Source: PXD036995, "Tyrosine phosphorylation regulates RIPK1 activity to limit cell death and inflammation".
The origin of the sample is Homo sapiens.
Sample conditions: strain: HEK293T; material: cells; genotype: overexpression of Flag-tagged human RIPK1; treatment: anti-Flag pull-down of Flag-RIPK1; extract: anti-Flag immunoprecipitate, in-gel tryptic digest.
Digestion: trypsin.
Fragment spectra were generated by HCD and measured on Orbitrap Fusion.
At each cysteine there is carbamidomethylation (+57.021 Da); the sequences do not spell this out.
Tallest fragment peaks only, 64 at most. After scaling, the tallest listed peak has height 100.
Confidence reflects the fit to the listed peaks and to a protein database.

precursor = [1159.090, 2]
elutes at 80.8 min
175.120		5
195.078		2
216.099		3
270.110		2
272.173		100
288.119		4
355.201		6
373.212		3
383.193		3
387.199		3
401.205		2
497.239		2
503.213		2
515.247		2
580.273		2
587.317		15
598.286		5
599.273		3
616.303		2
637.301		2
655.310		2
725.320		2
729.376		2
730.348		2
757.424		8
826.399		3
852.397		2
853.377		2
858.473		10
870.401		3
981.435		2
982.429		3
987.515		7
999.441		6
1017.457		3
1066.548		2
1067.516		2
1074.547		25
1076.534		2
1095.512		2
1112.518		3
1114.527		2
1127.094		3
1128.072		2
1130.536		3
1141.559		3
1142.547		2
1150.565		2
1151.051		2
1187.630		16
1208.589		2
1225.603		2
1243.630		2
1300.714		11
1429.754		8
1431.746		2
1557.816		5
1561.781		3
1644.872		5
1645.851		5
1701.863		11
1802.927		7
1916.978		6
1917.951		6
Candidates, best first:
1. ETGINTGSQELLSETGISLDPR 99%
Chemical formula: C96H161N27O39 | Monoisotopic mass: 2316.1445 Da | Share of listed intensity explained: 80% | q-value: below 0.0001 | Protein: Inhibitor of nuclear factor kappa-B kinase subunit alpha (CHUK, O15111) | Position in protein: 344-365 | Organism: Homo sapiens | Stretches of unproven order: E1-G3, G7-S8, G16-I17, S18-L19
Identified fragments: y1+ at 175.120; internal NT at 216.099; b3-H2O+ at 270.110; y2+ at 272.173; b3+ at 288.119; a4+ at 373.212; b4-H2O+ at 383.193; y3+ at 387.199; b4+ at 401.205; b5-H2O+ at 497.239; b5+ at 515.247; y5+ at 587.317; b6-H2O+ at 598.286; b6-NH3+ at 599.273; b6+ at 616.303; b7-H2O+ at 655.310; y7+ at 757.424; y8+ at 858.473; b9-H2O+ at 870.401; y9+ at 987.515; b10-H2O+ at 999.441; b10+ at 1017.457; y10+ at 1074.547; b11-H2O+ at 1112.518; b11+ at 1130.536; p-NH3++ at 1150.565; y11+ at 1187.630; b12-H2O+ at 1225.603; b12+ at 1243.630; y12+ at 1300.714; y13+ at 1429.754; y14+ at 1557.816; y16+ at 1701.863; y17+ at 1802.927; y18+ at 1916.978